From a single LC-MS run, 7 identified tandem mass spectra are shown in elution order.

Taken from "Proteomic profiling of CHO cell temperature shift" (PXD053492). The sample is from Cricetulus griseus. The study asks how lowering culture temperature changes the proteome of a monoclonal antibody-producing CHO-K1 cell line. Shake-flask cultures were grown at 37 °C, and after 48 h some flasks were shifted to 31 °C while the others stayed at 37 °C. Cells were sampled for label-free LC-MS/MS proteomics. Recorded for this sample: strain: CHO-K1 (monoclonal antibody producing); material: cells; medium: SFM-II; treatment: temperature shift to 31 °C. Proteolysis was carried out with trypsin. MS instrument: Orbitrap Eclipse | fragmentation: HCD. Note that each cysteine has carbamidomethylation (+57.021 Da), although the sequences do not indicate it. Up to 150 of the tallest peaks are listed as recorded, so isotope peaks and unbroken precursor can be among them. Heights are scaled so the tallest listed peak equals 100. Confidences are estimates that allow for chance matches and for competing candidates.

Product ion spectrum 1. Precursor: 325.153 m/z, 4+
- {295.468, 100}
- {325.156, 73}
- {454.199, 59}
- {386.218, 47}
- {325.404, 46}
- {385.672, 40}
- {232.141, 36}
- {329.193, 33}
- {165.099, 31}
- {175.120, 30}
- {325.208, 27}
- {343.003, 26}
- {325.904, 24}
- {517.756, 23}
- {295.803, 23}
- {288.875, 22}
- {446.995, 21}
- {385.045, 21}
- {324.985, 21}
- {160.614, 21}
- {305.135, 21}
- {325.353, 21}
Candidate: HGPVHCSHGPGR
Estimated confidence: 99%
Mods: only the fixed ones
Peaks accounted for: 165.10 y3^2+, 175.12 y1, 232.14 y2, 325.16 prec^4+, 325.40 prec^4+ isotope, 329.19 y3, 385.67 y7^2+, 386.22 y4, 454.20 y8^2+

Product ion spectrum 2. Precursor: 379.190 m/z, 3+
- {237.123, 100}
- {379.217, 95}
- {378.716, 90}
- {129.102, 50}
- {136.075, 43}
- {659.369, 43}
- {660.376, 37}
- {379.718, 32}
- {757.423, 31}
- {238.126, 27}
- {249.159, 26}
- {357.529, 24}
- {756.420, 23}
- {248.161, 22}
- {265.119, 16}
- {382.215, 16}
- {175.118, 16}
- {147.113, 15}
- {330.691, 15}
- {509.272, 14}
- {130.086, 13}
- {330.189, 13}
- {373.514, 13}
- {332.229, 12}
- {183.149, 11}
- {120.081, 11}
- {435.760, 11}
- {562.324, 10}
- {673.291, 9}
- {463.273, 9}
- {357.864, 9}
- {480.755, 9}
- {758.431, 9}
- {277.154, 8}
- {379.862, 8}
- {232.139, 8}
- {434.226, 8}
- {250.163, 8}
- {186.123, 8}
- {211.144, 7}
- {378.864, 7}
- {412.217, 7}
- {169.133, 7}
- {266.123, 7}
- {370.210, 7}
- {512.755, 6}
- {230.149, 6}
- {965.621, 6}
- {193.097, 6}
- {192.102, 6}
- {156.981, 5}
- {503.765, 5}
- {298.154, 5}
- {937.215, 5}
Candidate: KWQDDMGKK
Estimated confidence: 90%
Mods: none
Peaks accounted for: 129.10 y1-18, 130.09 y1-17, 147.11 y1, 232.14 y4^2+, 298.15 b2-17, 332.23 y3, 373.51 prec-17^3+, 463.27 y4, 673.29 b5
Probable co-eluting peptide: TYIPPKGETK, charge 3, m/z 378.54; its peaks: 248.16 y2, 265.12 b2, 434.23 y4, 562.32 y5, 659.37 y6, 756.42 y7, 757.42 b7

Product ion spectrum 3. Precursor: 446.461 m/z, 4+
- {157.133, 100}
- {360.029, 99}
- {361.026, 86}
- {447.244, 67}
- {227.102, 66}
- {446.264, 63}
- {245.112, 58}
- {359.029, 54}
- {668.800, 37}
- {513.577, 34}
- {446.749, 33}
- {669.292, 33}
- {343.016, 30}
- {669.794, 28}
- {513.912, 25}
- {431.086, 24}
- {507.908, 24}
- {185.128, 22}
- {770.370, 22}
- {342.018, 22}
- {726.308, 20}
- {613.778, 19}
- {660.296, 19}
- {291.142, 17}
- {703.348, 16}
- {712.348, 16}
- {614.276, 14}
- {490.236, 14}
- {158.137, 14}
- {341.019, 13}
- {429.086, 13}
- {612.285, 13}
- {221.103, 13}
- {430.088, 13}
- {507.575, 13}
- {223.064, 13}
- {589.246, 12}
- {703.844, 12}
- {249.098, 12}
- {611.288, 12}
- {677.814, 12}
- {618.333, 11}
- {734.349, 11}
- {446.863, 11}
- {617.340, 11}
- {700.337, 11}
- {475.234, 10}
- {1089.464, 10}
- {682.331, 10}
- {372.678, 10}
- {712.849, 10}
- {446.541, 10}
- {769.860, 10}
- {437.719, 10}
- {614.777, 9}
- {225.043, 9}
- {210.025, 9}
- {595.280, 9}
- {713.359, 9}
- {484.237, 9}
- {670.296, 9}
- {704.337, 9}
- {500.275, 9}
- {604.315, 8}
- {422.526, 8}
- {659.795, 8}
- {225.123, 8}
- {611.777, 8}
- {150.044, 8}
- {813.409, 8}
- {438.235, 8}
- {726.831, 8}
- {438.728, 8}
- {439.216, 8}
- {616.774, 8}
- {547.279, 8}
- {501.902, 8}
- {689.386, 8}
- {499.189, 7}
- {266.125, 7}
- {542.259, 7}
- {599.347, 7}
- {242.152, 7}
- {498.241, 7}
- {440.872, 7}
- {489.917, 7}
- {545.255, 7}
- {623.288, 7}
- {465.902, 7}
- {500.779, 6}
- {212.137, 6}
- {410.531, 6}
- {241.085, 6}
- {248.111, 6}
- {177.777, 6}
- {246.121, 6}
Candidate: ALQHSYLHKEESDPE
Estimated confidence: 90%
Mods: none
Peaks accounted for: 157.13 a2, 158.14 a2 isotope, 185.13 b2, 227.10 y2-18, 245.11 y2, 475.23 b12^3+, 513.58 b13^3+, 513.91 b13^3+ isotope, 604.32 b10^2+, 682.33 b6-18, 700.34 b6, 703.35 b12-18^2+, 703.84 b12-18^2+ isotope, 712.35 b12^2+, 712.85 b12^2+ isotope, 769.86 b13^2+

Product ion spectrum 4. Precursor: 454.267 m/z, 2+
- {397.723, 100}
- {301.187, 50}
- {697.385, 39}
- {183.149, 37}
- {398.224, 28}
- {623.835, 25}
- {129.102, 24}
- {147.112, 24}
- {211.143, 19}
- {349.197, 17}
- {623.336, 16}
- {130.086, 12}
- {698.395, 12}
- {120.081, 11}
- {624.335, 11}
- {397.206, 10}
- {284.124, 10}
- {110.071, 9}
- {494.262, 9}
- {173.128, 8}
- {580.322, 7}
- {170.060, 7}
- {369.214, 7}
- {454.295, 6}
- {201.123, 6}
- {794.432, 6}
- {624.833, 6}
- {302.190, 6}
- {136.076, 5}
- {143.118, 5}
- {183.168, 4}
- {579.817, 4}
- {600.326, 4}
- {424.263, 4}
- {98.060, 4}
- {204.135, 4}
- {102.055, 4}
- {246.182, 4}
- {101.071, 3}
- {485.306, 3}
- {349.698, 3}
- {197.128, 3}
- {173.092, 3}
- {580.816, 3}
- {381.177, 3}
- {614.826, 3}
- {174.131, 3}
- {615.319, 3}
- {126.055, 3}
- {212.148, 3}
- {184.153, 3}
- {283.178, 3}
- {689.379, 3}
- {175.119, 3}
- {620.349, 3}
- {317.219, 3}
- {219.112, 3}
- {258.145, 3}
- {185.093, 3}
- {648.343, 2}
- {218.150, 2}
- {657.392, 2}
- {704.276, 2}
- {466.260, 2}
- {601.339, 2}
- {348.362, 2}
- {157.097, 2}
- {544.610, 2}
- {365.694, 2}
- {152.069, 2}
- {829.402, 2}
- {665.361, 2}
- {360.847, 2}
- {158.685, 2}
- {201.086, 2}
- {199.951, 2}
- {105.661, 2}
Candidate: LPPDAIPGK
Estimated confidence: 90%
Mods: none
Peaks accounted for: 129.10 y1-18, 130.09 y1-17, 147.11 y1, 183.15 a2, 184.15 a2 isotope, 204.14 y2, 211.14 b2, 212.15 b2 isotope, 283.18 y3-18, 284.12 int. PDA, 301.19 y3, 302.19 y3 isotope, 349.20 y7^2+, 349.70 y7^2+ isotope, 381.18 int. PPDA, 397.21 int. PDAI, 397.72 y8^2+, 398.22 y8^2+ isotope, 485.31 y5, 494.26 b5, 697.39 y7, 698.40 y7 isotope, 794.43 y8

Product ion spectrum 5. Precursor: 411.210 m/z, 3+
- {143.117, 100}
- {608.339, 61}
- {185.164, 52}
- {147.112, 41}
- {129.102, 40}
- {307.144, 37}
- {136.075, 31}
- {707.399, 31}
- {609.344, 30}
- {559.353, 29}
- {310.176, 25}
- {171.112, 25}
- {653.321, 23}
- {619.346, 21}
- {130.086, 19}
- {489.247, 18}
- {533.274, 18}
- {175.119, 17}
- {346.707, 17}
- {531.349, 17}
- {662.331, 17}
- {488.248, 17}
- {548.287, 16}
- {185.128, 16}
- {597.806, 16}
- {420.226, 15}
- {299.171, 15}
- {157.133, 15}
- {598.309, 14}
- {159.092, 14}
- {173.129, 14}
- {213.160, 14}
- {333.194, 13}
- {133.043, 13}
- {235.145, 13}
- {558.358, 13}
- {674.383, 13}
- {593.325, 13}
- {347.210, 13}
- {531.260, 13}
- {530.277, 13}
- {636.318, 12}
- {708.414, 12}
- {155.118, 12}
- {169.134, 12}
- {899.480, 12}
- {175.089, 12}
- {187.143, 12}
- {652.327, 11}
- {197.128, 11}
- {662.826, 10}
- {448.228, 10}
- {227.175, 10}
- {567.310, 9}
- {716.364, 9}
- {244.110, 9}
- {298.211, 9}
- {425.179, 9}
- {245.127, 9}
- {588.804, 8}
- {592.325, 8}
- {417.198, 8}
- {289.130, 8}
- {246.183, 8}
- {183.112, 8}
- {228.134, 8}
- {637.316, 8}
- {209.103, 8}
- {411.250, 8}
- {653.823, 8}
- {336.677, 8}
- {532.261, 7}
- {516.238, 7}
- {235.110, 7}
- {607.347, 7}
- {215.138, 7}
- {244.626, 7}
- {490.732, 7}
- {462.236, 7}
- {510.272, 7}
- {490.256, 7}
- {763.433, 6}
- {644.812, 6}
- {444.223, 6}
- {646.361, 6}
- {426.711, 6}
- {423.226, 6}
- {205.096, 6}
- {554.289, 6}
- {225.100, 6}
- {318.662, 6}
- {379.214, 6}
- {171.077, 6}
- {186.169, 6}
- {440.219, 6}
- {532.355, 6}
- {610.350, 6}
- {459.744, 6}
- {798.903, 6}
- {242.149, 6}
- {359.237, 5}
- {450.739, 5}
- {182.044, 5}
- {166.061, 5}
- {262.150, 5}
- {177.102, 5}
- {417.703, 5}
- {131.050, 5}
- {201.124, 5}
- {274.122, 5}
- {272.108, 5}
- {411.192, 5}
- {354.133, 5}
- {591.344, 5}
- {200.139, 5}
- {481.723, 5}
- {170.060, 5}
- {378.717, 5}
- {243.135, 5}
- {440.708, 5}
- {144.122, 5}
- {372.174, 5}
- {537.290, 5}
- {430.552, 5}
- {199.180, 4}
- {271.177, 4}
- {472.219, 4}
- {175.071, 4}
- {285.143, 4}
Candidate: LGAGEKDAEDVK
Estimated confidence: 95%
Mods: none
Peaks accounted for: 129.10 y1-18, 130.09 y1-17, 143.12 a2, 144.12 a2 isotope, 147.11 y1, 171.11 b2, 242.15 b3, 246.18 y2, 271.18 a4, 299.17 b4, 490.26 y4, 531.26 y10^2+, 653.32 b7-18

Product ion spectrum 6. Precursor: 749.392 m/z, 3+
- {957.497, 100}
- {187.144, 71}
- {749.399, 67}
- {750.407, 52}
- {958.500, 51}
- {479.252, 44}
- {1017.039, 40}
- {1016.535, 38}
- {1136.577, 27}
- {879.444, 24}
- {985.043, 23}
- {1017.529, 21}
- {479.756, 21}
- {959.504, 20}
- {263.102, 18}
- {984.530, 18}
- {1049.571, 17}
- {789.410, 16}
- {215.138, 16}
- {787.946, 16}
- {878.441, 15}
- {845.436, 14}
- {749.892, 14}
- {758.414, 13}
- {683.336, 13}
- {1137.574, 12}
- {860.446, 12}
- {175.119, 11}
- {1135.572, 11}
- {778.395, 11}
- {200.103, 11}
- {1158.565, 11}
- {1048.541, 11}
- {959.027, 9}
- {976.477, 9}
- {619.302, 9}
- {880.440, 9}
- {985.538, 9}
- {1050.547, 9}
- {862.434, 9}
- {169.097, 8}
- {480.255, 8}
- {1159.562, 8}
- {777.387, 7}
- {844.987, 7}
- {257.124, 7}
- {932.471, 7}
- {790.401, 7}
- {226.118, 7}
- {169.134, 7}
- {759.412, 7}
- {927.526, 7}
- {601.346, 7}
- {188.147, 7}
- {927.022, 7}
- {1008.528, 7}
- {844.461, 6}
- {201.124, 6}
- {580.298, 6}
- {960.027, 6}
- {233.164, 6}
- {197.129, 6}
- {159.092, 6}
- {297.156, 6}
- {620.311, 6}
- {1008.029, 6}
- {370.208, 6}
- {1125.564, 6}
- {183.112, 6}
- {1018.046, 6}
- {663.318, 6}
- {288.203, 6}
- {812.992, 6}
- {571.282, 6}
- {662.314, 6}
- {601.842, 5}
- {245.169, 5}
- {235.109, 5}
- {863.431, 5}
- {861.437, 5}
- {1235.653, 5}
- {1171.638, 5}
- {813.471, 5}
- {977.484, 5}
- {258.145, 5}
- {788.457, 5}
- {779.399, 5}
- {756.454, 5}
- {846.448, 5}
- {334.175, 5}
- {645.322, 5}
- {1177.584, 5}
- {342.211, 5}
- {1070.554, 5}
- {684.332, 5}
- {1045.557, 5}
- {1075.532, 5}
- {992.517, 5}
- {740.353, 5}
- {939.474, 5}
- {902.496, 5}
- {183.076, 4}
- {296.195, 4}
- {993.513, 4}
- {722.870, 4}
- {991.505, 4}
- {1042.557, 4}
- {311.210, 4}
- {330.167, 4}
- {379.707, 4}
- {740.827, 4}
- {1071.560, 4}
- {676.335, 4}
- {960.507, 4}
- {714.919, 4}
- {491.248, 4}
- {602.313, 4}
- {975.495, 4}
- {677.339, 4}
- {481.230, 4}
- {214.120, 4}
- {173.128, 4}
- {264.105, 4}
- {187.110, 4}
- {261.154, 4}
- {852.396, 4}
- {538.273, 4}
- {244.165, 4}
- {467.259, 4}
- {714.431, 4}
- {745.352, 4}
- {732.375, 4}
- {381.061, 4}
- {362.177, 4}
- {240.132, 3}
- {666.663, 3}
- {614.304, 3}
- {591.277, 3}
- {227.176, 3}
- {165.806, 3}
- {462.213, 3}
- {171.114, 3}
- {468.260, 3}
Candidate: AQGLYETVNVTIPAGIQTDQK
Estimated confidence: 99%
Mods: none
Peaks accounted for: 183.08 b2-17, 200.10 b2, 226.12 int. PAG, 257.12 b3, 258.15 y2-17, 330.17 int. ETV, 334.18 int. GLY, 342.21 a4, 370.21 b4, 467.26 int. PAGIQ, 479.25 y9^2+, 479.76 y9^2+ isotope, 480.26 y9^2+ 2nd isotope, 491.25 y4, 619.30 y5, 620.31 y5 isotope, 662.31 b6, 732.38 y6, 745.35 b7-18, 789.41 y7, 860.45 y8, 862.43 b8, 863.43 b8 isotope, 939.47 y9-18, 957.50 y9, 958.50 y9 isotope, 959.50 y9 2nd isotope, 960.51 y9 3rd isotope, 976.48 b9, 977.48 b9 isotope, 1075.53 b10, 1158.57 b11-18, 1159.56 b11-18 isotope, 1171.64 y11
Probable co-eluting peptide: FDVSGLTTEQMLR, charge 2, m/z 748.87; its peaks: 175.12 y1, 263.10 b2, 288.20 y2, 777.39 y6, 878.44 y7, 1048.54 y9, 1135.57 y10

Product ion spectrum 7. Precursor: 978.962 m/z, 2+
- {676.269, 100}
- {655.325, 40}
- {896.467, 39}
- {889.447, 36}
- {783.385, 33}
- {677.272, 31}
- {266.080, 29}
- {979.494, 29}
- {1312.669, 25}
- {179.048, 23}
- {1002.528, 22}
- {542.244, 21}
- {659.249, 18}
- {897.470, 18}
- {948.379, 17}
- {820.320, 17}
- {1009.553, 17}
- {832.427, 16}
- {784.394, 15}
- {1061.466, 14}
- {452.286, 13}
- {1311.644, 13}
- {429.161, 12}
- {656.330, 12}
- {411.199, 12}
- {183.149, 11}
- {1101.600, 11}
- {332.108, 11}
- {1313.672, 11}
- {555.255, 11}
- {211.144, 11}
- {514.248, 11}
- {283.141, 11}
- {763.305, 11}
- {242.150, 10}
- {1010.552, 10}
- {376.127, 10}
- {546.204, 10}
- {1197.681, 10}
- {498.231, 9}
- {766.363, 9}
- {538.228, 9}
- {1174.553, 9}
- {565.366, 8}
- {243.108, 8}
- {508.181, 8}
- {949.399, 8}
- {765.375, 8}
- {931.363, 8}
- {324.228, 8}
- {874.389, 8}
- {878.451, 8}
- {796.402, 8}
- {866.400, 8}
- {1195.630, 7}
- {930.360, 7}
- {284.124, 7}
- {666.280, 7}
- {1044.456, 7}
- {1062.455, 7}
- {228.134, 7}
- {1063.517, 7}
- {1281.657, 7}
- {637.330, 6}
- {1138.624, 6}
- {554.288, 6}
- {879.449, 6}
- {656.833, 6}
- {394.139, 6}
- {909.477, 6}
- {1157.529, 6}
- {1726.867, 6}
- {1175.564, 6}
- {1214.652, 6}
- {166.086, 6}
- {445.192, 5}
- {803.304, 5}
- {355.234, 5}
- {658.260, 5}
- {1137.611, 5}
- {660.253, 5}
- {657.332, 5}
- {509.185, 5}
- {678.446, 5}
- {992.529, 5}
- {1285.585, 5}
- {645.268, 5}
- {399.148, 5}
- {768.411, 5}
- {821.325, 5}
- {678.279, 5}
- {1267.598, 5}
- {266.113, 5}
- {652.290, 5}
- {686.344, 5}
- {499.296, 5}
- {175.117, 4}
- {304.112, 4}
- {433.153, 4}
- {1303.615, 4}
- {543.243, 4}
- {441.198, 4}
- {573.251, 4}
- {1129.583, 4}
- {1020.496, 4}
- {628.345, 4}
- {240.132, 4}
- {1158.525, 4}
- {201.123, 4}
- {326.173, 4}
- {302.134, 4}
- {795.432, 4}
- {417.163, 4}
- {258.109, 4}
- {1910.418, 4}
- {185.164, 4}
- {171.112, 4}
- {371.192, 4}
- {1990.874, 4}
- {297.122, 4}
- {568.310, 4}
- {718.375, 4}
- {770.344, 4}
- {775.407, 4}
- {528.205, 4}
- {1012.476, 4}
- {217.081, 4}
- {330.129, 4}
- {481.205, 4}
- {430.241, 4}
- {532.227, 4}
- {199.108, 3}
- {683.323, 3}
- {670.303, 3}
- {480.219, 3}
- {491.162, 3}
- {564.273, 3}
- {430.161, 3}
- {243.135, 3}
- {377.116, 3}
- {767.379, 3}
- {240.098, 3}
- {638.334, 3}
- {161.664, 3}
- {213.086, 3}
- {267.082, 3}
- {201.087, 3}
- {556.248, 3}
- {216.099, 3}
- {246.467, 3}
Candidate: TDDPLLQLLQGSPANQSC
Estimated confidence: 99%
Mods: only the fixed ones
Peaks accounted for: 179.05 y1, 183.15 int. PL-28, 211.14 int. PL, 213.09 int. DP, 216.10 int. QS, 217.08 b2, 242.15 int. LQ, 243.11 int. NQ, 266.08 y2, 267.08 y2 isotope, 283.14 int. PAN, 304.11 a3, 324.23 int. PLL, 326.17 int. DPL, 332.11 b3, 355.23 int. LLQ, 376.13 y3-18, 377.12 y3-17, 394.14 y3, 411.20 int. PANQ, 429.16 b4, 430.16 b4 isotope, 441.20 int. DDPL, 452.29 int. PLLQ, 498.23 int. PANQS, 508.18 y4, 509.19 y4 isotope, 514.25 a5, 542.24 b5, 543.24 b5 isotope, 565.37 int. PLLQL, 655.33 b6, 656.33 b6 isotope, 657.33 b6 2nd isotope, 658.26 y6-18, 659.25 y6-17, 660.25 y6-17 isotope, 676.27 y6, 677.27 y6 isotope, 678.28 y6 2nd isotope, 763.31 y7, 765.38 b7-18, 766.36 b7-17, 783.39 b7, 784.39 b7 isotope, 803.30 y8-17, 820.32 y8, 821.33 y8 isotope, 878.45 b8-18, 879.45 b8-18 isotope, 896.47 b8, 897.47 b8 isotope, 930.36 y9-18, 931.36 y9-17, 948.38 y9, 992.53 b9-17, 1009.55 b9, 1010.55 b9 isotope, 1061.47 y10, 1137.61 b10, 1138.62 b10 isotope, 1157.53 y11-17, 1158.53 y11-17 isotope, 1174.55 y11, 1175.56 y11 isotope, 1281.66 b12, 1285.59 y12-17